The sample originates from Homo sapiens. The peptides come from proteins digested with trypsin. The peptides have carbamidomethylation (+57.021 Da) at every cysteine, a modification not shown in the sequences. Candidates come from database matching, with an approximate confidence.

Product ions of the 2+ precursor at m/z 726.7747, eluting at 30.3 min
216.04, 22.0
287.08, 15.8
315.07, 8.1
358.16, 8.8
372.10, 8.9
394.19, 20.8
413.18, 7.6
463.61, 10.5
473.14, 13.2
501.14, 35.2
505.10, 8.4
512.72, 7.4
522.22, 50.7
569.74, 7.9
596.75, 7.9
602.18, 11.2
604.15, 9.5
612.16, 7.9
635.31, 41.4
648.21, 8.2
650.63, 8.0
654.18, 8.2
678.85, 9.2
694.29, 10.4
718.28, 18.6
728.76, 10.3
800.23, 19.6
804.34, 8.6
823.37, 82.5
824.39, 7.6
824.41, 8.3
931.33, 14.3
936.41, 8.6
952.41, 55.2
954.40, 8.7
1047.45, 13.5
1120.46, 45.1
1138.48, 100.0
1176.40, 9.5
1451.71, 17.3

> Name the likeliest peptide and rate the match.
- Y[Phospho]AGEEGMIEDMK: 99%

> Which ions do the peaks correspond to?
216.04 = a1, 287.08 = a2, 315.07 = b2, 358.16 = int IED, 372.10 = b3, 473.14 = a4, 501.14 = b4, 522.22 = y4, 569.74 = y10(2+), 596.75 = y11-NH3(2+), 612.16 = b5-H2O, 635.31 = y5, 800.23 = b7-H2O, 823.37 = y7, 931.33 = b8, 952.41 = y8, 1120.46 = y10-H2O, 1138.48 = y10

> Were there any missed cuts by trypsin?
Zero.